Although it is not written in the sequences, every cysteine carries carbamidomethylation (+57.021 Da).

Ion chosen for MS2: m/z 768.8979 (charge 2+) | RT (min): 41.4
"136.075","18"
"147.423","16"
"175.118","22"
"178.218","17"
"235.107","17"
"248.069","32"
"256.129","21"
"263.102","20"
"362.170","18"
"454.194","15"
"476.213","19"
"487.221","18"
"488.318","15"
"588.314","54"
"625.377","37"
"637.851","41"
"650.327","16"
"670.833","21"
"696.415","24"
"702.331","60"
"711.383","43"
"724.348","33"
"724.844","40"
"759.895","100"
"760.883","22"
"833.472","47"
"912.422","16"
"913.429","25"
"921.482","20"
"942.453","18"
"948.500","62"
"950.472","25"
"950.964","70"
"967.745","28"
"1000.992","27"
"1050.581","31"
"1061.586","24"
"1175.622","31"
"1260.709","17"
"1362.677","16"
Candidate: DFVNLDHAHSLLR 0.99
Modified residues: none
Calculated mass: 1535.7845 Da
Precursor error: -2.1 ppm
Share of listed intensity explained: 51%
Backbone bonds with an ion: 10 of 12
Neutral mass: 1535.781 Da
Fragment ions: y1 (175.118) | y4 (488.318) | y5 (625.377) | y6 (696.415) | y7 (833.472) | y8 (948.500) | y9 (1061.586) | y10 (1175.622) | y10++ (588.314) | y11++ (637.851) | y12++ (711.383) | b2 (263.102) | b3 (362.170) | b4 (476.213) | b8 (912.422) | b12 (1362.677) | a2 (235.107) | precursor-H2O++ (759.895)

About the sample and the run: The fragments were produced by HCD. No biological sample was used; the peptides were synthesised.